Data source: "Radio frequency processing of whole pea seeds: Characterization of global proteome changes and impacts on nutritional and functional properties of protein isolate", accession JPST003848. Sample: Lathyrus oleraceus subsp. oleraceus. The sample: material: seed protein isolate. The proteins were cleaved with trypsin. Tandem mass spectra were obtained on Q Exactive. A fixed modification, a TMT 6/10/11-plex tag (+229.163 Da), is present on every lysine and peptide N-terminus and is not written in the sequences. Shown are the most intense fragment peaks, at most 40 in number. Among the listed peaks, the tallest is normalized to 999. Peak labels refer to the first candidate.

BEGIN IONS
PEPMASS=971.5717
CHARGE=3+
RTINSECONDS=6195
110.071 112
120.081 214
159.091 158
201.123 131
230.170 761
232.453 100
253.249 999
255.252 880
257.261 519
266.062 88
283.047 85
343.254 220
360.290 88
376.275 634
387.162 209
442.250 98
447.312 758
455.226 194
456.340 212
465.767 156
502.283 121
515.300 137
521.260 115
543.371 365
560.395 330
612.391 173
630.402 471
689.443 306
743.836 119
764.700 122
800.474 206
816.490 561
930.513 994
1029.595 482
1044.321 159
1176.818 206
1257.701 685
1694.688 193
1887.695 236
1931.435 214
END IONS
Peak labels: 376.275 [y1], 447.312 [y2], 560.395 [y3], 689.443 [y4], 343.254 [b1], 456.340 [b2], 543.371 [b3], 630.402 [b4], 816.490 [b5], 930.513 [b6], 1029.595 [b7], 1257.701 [b9], 800.474 [y5-NH3], 612.391 [b4-H2O], 201.123 [internal LS], 159.091 [immonium W], 230.170 [cleaved tag]
Candidate peptides: {"LLSSWNVLDIGTGNGLLLQELAK": 0.99}
Formula: C127[13C]8H224N30[15N]2O38
Monoisotopic mass: 2911.6788 Da
Precursor error: +5.0 ppm
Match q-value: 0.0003
Precursor neutral mass: 2911.693 Da